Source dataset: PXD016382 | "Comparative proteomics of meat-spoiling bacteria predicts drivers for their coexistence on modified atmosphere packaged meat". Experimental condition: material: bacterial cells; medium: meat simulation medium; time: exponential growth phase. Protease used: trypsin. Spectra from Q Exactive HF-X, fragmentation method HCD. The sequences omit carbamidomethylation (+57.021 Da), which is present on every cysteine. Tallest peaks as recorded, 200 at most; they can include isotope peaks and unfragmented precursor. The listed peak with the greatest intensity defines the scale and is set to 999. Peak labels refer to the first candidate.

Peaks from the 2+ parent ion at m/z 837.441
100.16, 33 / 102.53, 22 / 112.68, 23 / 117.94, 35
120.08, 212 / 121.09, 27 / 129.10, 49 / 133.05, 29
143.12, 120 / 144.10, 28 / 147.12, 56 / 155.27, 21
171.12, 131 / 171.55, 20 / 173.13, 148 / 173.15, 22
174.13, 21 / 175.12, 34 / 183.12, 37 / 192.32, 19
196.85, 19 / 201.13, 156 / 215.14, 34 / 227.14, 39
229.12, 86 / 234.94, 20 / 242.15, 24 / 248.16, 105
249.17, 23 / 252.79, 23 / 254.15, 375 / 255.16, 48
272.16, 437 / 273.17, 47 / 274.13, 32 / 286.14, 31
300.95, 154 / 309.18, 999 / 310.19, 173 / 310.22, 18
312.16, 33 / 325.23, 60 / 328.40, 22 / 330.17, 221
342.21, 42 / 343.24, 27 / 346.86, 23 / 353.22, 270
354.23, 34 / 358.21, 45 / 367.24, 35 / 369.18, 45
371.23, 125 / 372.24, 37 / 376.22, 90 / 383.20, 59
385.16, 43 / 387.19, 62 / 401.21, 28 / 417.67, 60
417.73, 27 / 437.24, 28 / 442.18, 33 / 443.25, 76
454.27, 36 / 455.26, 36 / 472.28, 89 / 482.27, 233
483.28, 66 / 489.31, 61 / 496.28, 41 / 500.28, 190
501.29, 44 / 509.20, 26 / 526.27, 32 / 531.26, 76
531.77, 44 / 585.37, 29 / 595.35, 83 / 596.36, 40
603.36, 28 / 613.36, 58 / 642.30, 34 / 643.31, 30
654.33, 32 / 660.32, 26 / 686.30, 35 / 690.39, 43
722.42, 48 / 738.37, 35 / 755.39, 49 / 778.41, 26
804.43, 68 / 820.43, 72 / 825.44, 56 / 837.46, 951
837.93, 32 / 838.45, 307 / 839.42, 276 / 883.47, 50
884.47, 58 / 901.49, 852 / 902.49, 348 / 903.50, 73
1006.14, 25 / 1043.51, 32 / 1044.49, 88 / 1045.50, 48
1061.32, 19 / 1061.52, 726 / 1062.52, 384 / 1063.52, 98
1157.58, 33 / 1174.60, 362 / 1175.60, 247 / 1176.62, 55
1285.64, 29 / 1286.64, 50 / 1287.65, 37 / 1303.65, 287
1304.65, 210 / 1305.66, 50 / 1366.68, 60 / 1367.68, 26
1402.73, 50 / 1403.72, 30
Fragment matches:
  147.12 y1
  248.16 y2
  376.22 y3
  489.31 y4
  603.36 y5
  690.39 y6
  804.43 y7
  901.49 y8
  1061.52 y9
  531.26 y9^2
  1174.60 y10
  1303.65 y11
  1402.73 y12
  171.12 b2
  272.16 b3
  371.23 b4
  500.28 b5
  613.36 b6
  129.10 y1-18
  358.21 y3-18
  472.28 y4-17
  883.47 y8-18
  884.47 y8-17
  1043.51 y9-18
  1044.49 y9-17
  1157.58 y10-17
  1285.64 y11-18
  254.15 b3-18
  353.22 b4-18
  482.27 b5-18
  595.35 b6-18
  755.39 b7-18
  143.12 a2
  343.24 a4
  585.37 a6
  173.13 int(TV-28)
  183.12 int(TV-18)
  201.13 int(TV)
  215.14 int(IT)
  229.12 int(VE)
  274.13 int(IC)
  312.16 int(TVE-18)
  330.17 int(TVE)
  342.21 int(VEI)
  443.25 int(ITVE)
  526.27 int(PNSNL)
  654.33 int(PNSNLQ)
  133.05 C(cam) immonium
  174.13 int(TV-28) isotope
  249.17 y2 isotope
  255.16 b3-18 isotope
  273.17 b3 isotope
  354.23 b4-18 isotope
  372.24 b4 isotope
  531.77 y9^2 isotope
  596.36 b6-18 isotope
  902.49 y8 isotope
  903.50 y8 2nd isotope
  1045.50 y9-17 isotope
  1062.52 y9 isotope
  1063.52 y9 2nd isotope
  1175.60 y10 isotope
  1304.65 y11 isotope
  1305.66 y11 2nd isotope
Sequences that fit:
  GITVEICPNSNLQTK (almost certain, 99%)
Modifications: only the fixed ones; Theoretical neutral mass: 1672.8454 Da; Intensity explained: 62%; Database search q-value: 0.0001; From protein: adenosine deaminase (add, A0A7Z8D1R0); Protein's organism: Carnobacterium divergens; Measured neutral mass: 1672.867 Da